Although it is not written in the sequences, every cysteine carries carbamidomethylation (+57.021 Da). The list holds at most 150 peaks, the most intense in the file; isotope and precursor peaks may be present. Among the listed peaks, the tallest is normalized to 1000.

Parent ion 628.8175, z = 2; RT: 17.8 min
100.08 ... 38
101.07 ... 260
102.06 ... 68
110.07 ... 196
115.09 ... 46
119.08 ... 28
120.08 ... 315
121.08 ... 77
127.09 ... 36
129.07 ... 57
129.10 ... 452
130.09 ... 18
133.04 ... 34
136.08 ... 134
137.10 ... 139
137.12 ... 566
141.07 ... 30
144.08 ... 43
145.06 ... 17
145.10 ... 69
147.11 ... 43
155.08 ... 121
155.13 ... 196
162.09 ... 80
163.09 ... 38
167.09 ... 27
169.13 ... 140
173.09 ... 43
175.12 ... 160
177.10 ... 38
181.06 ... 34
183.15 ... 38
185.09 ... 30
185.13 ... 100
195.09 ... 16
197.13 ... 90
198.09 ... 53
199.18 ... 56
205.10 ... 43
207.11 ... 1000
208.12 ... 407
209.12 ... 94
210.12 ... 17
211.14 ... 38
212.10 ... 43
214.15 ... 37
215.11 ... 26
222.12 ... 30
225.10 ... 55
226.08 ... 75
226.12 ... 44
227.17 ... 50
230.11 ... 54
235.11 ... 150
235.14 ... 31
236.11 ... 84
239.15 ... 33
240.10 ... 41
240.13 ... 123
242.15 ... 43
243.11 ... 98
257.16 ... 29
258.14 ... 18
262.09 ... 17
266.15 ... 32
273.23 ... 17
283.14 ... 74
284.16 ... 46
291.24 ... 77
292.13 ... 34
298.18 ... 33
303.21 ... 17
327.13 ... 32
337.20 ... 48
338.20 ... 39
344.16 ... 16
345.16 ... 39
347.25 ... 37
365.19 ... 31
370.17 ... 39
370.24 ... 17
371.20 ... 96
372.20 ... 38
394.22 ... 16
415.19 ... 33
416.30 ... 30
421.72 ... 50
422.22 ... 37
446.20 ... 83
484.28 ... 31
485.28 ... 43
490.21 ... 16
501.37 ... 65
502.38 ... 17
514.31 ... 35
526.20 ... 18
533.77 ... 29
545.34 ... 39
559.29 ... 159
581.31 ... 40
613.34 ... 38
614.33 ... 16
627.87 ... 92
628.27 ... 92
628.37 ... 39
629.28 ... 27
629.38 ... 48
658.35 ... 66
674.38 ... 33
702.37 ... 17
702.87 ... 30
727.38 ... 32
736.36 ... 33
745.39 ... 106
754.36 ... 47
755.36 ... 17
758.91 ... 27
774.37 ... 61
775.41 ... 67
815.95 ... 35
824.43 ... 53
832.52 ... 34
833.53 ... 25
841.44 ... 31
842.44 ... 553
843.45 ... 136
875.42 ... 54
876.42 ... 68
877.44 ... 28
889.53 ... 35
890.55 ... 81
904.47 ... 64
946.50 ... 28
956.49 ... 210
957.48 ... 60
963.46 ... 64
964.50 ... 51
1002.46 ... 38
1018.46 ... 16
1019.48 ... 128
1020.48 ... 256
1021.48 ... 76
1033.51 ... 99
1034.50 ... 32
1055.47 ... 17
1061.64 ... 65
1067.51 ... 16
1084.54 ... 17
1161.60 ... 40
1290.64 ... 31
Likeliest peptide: ATQNPSVLTCR[Label:13C(6)15N(4)]
Est. probability: 99%
Modifications: a heavy SILAC label on R11
Mass error: -1.1 ppm
Matched intensity: 21%
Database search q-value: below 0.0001
Species: Homo sapiens
Neutral mass: 1255.620 Da
Order not fixed by the main ion series: A1-T2
Labelled peaks: {"185.13": "y1+", "345.16": "y2+", "446.20": "y3+", "559.29": "y4+", "658.35": "y5+", "745.39": "y6+", "842.44": "y7+", "421.72": "y7++", "956.49": "y8+", "1084.54": "y9+", "173.09": "b2+", "415.19": "b4+", "727.38": "y6-H2O+", "824.43": "y7-H2O+", "1067.51": "y9-NH3+", "533.77": "y9-H2O++", "155.08": "b2-H2O+", "283.14": "b3-H2O+", "1055.47": "b10-NH3+", "145.10": "a2+", "101.07": "imm(Q)", "133.04": "imm(C(cam))", "843.45": "y7+ isotope", "957.48": "y8+ isotope"}

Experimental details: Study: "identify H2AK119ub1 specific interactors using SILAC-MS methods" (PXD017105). The biological source of the sample is Homo sapiens. Sample details: strain: HEK293T; material: nuclear extract pull-down; extract: mononucleosome pull-down, in-gel digest; bait: H2AK119ub1 mononucleosome and unmodified H2A mononucleosome mixed. Enzyme used for proteolysis: trypsin. The measurements used Q Exactive as the mass spectrometer and HCD for fragmentation.